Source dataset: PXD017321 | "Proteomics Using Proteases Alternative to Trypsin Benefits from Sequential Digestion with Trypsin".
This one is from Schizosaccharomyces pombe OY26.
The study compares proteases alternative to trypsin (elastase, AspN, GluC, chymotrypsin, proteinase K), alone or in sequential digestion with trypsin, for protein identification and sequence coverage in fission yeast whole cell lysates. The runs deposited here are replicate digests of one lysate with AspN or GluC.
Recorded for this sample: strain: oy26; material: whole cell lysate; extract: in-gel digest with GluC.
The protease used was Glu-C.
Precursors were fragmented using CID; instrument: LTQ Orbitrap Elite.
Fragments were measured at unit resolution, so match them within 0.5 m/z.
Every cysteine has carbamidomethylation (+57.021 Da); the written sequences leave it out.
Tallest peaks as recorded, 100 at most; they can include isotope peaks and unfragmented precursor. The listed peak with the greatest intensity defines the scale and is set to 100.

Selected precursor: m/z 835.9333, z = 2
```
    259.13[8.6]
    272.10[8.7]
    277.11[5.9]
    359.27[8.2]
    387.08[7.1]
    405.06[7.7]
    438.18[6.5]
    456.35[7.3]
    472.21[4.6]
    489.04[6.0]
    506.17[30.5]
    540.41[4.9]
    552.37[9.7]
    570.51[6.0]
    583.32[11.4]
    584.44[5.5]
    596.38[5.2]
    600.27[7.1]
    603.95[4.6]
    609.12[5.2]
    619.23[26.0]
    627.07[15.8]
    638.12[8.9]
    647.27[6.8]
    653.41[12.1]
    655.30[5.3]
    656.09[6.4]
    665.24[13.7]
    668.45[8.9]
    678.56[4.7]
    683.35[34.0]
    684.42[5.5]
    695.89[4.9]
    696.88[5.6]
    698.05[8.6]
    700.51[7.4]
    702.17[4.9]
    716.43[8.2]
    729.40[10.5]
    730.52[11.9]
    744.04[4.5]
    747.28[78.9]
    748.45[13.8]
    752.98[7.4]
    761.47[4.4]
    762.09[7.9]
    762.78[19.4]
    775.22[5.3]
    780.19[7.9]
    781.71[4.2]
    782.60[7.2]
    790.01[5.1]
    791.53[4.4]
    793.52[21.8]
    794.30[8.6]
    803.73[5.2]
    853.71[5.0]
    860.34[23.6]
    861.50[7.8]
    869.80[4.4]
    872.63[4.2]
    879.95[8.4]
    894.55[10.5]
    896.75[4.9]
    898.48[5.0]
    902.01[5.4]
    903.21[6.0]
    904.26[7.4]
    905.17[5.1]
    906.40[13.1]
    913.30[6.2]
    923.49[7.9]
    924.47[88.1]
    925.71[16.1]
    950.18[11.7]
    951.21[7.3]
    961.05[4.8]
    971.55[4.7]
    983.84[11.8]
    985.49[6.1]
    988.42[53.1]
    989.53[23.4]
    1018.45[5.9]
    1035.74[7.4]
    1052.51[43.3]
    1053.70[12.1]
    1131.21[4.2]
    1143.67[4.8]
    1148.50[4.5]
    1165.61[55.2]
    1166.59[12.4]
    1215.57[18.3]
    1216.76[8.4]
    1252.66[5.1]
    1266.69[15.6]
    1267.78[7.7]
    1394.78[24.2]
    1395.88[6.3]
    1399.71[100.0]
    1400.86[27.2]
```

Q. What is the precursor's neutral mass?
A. Neutral mass = 2 × (m/z − 1.00728) = 1669.852 Da.

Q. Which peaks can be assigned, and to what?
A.
259.13	y2-H2O
272.10	b3
277.11	y2
387.08	y3-H2O
405.06	y3
438.18	b5-H2O
456.35	b5
506.17	y4
552.37	b7-H2O
619.23	y5
655.30	a8
665.24	b8-H2O
683.35	b8
684.42	b8+i
747.28	y6
748.45	y6+i
860.34	y7
861.50	y7+i
906.40	b10-H2O
924.47	b10
988.42	y8
989.53	y8+i
1052.51	b11
1053.70	b11+i
1148.50	b12-NH3
1165.61	b12
1166.59	b12+i
1215.57	y11
1216.76	y11+i
1266.69	b13
1267.78	b13+i
1394.78	b14
1395.88	b14+i
1399.71	y13
1400.86	y13+i

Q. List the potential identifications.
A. SALPSGGIQIQITQEE
Confidence: almost certain, 99%

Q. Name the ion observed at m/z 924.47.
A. m/z 924.47, ion b10, the first 10 residues (SALPSGGIQI), charge 1+.

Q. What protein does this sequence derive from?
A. UV excision repair protein rhp23 (rhp23, O74803), residues 307 to 322.

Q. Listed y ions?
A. y2, y3, y4, y5, y6, y7, y8, y11 and y13.

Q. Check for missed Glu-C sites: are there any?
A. 1, located after E15.